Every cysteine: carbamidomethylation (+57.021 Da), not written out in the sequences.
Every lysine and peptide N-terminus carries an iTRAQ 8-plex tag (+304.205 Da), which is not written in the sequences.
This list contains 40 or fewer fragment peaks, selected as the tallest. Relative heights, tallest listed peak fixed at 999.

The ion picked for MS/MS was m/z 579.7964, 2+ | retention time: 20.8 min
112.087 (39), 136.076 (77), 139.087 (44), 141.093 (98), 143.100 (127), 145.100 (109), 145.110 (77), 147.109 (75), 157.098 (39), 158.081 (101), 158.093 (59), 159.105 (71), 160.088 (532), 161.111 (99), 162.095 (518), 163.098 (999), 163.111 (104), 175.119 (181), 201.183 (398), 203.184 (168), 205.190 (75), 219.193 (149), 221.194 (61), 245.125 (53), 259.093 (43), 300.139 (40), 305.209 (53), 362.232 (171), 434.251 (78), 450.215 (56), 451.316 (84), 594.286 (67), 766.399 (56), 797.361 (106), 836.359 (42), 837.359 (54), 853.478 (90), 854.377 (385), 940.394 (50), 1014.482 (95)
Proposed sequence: GPSYGMSR
Est. probability: 90%
Calculated mass: 1157.5806 Da
Precursor mass error: -2.0 ppm
Cleavages seen: 4 of 7
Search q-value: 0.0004
Protein match: Transgelin (TAGLN, Q01995)
Organism: Homo sapiens
Neutral mass: 1157.578 Da
Peaks accounted for:
mz,ion
175.119,y1
450.215,y4
797.361,y7
362.232,b1
766.399,b5
158.093,y1-NH3
245.125,y2-NH3
112.087,Imm-R-NH3
136.076,Imm-Y

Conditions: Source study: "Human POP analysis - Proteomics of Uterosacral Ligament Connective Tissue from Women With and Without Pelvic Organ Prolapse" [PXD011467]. The material is from Homo sapiens. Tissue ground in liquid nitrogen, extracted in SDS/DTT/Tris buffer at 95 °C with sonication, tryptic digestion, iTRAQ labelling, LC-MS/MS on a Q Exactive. The sample was digested using trypsin. MS instrument: Q Exactive.